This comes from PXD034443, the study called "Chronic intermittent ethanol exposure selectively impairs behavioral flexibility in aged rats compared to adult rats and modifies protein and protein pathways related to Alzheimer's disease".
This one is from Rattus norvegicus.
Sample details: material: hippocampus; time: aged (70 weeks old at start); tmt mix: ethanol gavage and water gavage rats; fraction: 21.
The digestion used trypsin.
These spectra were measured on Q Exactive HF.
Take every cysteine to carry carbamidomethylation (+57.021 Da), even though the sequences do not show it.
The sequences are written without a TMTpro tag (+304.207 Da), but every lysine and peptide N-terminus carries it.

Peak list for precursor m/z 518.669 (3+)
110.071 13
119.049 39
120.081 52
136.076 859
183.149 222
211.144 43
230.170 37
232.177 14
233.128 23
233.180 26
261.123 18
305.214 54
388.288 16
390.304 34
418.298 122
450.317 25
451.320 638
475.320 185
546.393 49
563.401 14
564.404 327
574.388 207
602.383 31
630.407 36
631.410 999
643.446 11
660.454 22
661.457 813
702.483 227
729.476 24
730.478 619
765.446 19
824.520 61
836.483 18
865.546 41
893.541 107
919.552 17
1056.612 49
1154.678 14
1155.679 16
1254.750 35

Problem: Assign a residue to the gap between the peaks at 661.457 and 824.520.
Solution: The gap equals 163.063 and corresponds to tyrosine (Y), which has a residue mass of 163.063.

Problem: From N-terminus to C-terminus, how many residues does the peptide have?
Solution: Number of residues: 9.

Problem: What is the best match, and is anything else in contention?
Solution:
#1 LGVGVYPIK, 99%

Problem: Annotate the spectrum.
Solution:
  136.08 imm Y
  183.15 PI-CO internal
  211.14 PI internal
  233.13 YP-CO internal
  261.12 YP internal
  305.21 tag ion
  390.30 a1
  418.30 b1
  451.32 y1
  475.32 b2
  546.39 a3
  564.40 y2
  574.39 b3
  631.41 b4
  643.45 y3-H2O
  661.46 y3
  702.48 a5
  730.48 b5
  824.52 y4
  865.55 a6
  893.54 b6

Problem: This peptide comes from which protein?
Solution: Phosphatidylinositol transfer protein, membrane-associated 2 (Pitpnm2, A0A8I6AUE0), residues 1112 to 1120.

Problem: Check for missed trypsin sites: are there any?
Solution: The peptide contains none.